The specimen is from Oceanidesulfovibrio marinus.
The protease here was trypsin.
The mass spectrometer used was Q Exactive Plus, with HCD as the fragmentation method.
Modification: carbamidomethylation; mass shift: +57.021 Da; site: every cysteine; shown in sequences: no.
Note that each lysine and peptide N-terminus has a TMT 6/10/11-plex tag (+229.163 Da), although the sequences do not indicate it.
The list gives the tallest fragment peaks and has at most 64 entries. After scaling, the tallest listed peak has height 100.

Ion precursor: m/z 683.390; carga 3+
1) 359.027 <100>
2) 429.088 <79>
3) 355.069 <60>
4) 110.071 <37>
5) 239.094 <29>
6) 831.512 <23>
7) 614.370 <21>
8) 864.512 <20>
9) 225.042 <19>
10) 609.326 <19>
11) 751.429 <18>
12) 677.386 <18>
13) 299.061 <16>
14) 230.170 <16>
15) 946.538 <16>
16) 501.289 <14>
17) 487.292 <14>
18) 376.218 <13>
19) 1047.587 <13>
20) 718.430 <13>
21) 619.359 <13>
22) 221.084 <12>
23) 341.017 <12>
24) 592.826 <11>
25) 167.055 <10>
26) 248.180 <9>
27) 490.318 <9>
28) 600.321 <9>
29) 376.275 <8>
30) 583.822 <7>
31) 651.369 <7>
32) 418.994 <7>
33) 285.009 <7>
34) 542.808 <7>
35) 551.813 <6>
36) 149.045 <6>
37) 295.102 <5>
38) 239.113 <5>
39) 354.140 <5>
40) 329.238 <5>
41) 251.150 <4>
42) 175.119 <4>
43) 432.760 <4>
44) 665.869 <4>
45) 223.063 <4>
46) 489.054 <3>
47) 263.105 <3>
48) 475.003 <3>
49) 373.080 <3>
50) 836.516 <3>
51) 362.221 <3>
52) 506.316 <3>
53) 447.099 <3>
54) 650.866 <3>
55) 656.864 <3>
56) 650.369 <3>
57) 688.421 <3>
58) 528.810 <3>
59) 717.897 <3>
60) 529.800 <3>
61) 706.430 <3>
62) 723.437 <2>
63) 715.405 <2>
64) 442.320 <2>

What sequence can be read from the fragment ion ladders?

The precursor appears at m/z 683.390 with charge 3+; its neutral mass is 2047.148 Da.

y-ion series, C-terminus onward, starting at 19.018 (water plus a proton):
y1 376.275: +357.257 = K(+229.16)
y2 490.318: +114.043 = N
y3 619.359: +129.041 = E
y4 718.430: +99.071 = V
y5 831.512: +113.082 = L/I
y6 946.538: +115.026 = a gap consistent with D
y7 1047.587: +101.049 = T
Delta (MH+ - last y): 1000.57 = an unresolved gap

b series, read from the N-terminus, beginning at a proton (1.007):
b1 329.238: +328.231 = V with the terminal +229.16
b2 442.320: +113.082 = L/I
b4 614.370: +172.050 = a mass that would fit D + G
b5 751.429: +137.059 = H
b6 864.512: +113.083 = L/I

The complement of y 1047.587 lies 137.06 from b 864.512: H

Putting the steps together: VL<gap 172.050>HLHT<gap 115.026>LVENK. This is not a full sequence. Any L could be I.

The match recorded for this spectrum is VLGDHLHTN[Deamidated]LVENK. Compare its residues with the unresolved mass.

172.050 Da is GD, whose residues add up to 172.048.
115.026 Da is N[Deamidated], whose residues add up to 115.027.
Its calculated mass is 2047.147 Da, and the precursor gives 2047.148.

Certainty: 0.99
Assigned peaks: 376.275 -> y1+; 490.318 -> y2+; 619.359 -> y3+; 718.430 -> y4+; 831.512 -> y5+; 946.538 -> y6+; 1047.587 -> y7+; 592.826 -> y8++; 717.897 -> y10++; 329.238 -> b1+; 442.320 -> b2+; 614.370 -> b4+; 751.429 -> b5+; 376.218 -> b5++; 864.512 -> b6+; 432.760 -> b6++; 501.289 -> b7++; 551.813 -> b8++; 609.326 -> b9++; 665.869 -> b10++; 715.405 -> b11++; 583.822 -> y8-H2O++; 542.808 -> b8-H2O++; 600.321 -> b9-H2O++; 656.864 -> b10-H2O++; 723.437 -> a5+; 836.516 -> a6+; 677.386 -> parent-H2O+++; 239.113 -> int(HT); 251.150 -> int(HL); 354.140 -> int(HTN[Deamidated]); 110.071 -> Imm-H; 230.170 -> whole tag